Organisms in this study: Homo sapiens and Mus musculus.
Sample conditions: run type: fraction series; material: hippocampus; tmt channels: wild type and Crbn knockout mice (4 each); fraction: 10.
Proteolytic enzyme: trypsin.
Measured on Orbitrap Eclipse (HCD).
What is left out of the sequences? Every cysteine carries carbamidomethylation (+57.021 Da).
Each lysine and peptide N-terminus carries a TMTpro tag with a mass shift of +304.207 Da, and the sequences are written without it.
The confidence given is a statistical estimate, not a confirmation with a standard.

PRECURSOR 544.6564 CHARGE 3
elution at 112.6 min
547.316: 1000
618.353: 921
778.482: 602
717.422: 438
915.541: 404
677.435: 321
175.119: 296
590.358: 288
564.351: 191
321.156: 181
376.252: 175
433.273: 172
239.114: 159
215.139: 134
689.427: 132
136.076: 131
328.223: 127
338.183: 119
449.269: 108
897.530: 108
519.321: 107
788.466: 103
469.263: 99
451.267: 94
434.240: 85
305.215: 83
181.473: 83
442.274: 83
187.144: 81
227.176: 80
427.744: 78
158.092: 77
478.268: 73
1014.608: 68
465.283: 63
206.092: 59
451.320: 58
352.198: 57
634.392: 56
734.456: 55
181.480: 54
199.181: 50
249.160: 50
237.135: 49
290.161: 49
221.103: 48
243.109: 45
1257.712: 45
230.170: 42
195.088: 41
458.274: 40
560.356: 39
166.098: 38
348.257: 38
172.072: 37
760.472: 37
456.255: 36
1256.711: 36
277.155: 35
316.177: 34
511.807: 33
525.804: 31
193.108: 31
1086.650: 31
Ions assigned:
immonium Y	136.076
y1-17	158.092
internal GN	172.072
y1	175.119
internal TL-28	187.144
internal LL-28	199.181
internal TL	215.139
internal HT-18	221.103
internal LL	227.176
internal VH	237.135
internal HT	239.114
internal GNA	243.109
internal LY-28	249.160
internal LY	277.155
whole tag	305.215
y2-17	321.156
internal TLL	328.223
y2	338.183
a1	348.257
internal HTL	352.198
b1	376.252
b6^2+	427.744
b2	433.273
y3-17	434.240
y7-18^2+	449.269
y3	451.267
y7^2+	458.274
internal HTLL	465.283
b7-18^2+	469.263
b7^2+	478.268
a3	519.321
b8-18^2+	525.804
b3	547.316
y4	564.351
a4	590.358
b4	618.353
y5	677.435
a5	689.427
b5	717.422
y6-18	760.472
y6	778.482
y7-18	897.530
y7	915.541
y8	1014.608
y11	1256.711
y11 isotope	1257.712
Best match: AGNAVHTLLLYR (high, 99%)
Mods: only the fixed ones
Formula: C68[13C]7H123N19[15N]2O19
Monoisotopic mass: 1630.9480 Da
Precursor error: -0.4 ppm
Matched intensity: 89%
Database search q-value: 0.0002